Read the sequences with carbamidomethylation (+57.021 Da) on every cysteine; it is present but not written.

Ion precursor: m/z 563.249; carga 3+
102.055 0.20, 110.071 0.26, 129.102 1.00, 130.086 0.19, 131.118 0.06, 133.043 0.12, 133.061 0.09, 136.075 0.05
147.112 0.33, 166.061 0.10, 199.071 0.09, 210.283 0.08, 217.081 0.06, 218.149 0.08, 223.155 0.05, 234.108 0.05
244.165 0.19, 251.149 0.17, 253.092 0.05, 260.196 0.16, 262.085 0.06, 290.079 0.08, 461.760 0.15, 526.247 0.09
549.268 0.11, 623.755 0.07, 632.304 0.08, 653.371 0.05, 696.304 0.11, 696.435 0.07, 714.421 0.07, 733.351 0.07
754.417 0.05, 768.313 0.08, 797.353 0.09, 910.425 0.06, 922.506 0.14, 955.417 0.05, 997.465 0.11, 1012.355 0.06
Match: VKDTCEGTTM[Oxidation]CEIK (0.90)
Modified residues: oxidation on M10
Theoretical neutral mass: 1686.7263 Da
Bonds covered: 6 of 13
Protein match: Complement C1q subcomponent subunit B-like isoform X1 (LOC116299674, A0A6P8IDG2)
Location: 204-217
Order not shown by the fragments: V1-E6, G7-T8, C11-E12
Annotation:
102.055 0.20 <imm(E)>, 110.071 0.26 <unknown>, 129.102 1.00 <y1-H2O>, 130.086 0.19 <y1-NH3>, 131.118 0.06 <unknown>, 133.043 0.12 <imm(C(cam))>, 133.061 0.09 <unknown>, 136.075 0.05 <unknown>
147.112 0.33 <y1>, 166.061 0.10 <unknown>, 199.071 0.09 <unknown>, 210.283 0.08 <unknown>, 217.081 0.06 <unknown>, 218.149 0.08 <unknown>, 223.155 0.05 <unknown>, 234.108 0.05 <unknown>
244.165 0.19 <unknown>, 251.149 0.17 <unknown>, 253.092 0.05 <unknown>, 260.196 0.16 <y2>, 262.085 0.06 <unknown>, 290.079 0.08 <unknown>, 461.760 0.15 <unknown>, 526.247 0.09 <unknown>
549.268 0.11 <y4>, 623.755 0.07 <unknown>, 632.304 0.08 <y5-CH4SO>, 653.371 0.05 <unknown>, 696.304 0.11 <y5>, 696.435 0.07 <unknown>, 714.421 0.07 <unknown>, 733.351 0.07 <y6-CH4SO>
754.417 0.05 <unknown>, 768.313 0.08 <unknown>, 797.353 0.09 <y6>, 910.425 0.06 <unknown>, 922.506 0.14 <unknown>, 955.417 0.05 <y8>, 997.465 0.11 <unknown>, 1012.355 0.06 <unknown>

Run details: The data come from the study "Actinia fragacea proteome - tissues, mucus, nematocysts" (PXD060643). The sample was taken from Actinia fragacea. Sample conditions: material: nematocysts; extract: SDT buffer protein extract, trypsin digest. The protease here was trypsin. Data acquired on Q Exactive HF.